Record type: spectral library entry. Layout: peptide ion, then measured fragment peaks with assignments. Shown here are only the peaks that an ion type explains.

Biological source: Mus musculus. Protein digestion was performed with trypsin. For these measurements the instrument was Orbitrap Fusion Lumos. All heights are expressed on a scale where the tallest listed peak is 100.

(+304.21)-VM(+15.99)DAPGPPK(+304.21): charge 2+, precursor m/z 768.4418
305.214/33 (whole tag)
376.288/46 (a1)
404.283/44 (b1)
451.319/29 (y1)
548.373/22 (y2)
551.319/11 (b2)
602.347/63 (b3-CH4SO)
645.426/85 (y3)
666.345/38 (b3)
673.384/37 (b4-CH4SO)
702.448/31 (y4)
737.382/32 (b4)
799.500/100 (y5)
827.454/13 (b6-CH4SO)
870.537/34 (y6)
891.454/7 (b6)
1068.604/11 (y8-CH4SO)
Est. probability: 0.99

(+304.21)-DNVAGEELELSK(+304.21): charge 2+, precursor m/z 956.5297
305.213/44 (whole tag)
420.240/88 (b1)
451.318/87 (y1)
534.283/73 (b2)
538.350/80 (y2)
605.356/64 (a3)
633.350/96 (b3)
651.433/100 (y3)
704.388/100 (b4)
761.409/38 (b5)
780.474/37 (y4)
890.452/54 (b6)
893.560/43 (y5)
991.493/15 (a7)
1019.492/70 (b7)
1022.602/28 (y6)
1132.571/49 (b8)
1208.662/57 (y8)
1261.618/75 (b9)
1279.699/68 (y9)
1374.701/39 (b10)
1378.772/37 (y10)
1443.721/31 (b11-H2O)
1461.728/21 (b11)
1492.822/19 (y11)
Est. probability: 0.99

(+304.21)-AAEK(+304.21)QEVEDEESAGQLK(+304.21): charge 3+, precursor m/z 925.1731
305.214/39 (whole tag)
348.255/10 (a1)
376.251/39 (b1)
447.287/16 (b2)
451.319/100 (y1)
504.819/11 (b4^2+)
564.402/47 (y2)
576.329/25 (b3)
675.435/8 (y3-NH3)
692.461/11 (y3)
749.482/46 (y4)
820.521/22 (y5)
907.549/26 (y6)
919.498/17 (p-NH3^3+)
1036.591/15 (y7)
1136.692/9 (b5)
1165.635/20 (y8)
1265.733/44 (b6)
1280.660/13 (y9)
1364.797/19 (b7)
1409.706/16 (y10)
1493.837/18 (b8)
1608.871/45 (b9)
1737.909/17 (b10)
1866.950/25 (b11)
1935.963/8 (b12-H2O)
1953.987/13 (b12)
2025.011/9 (b13)
Est. probability: 0.99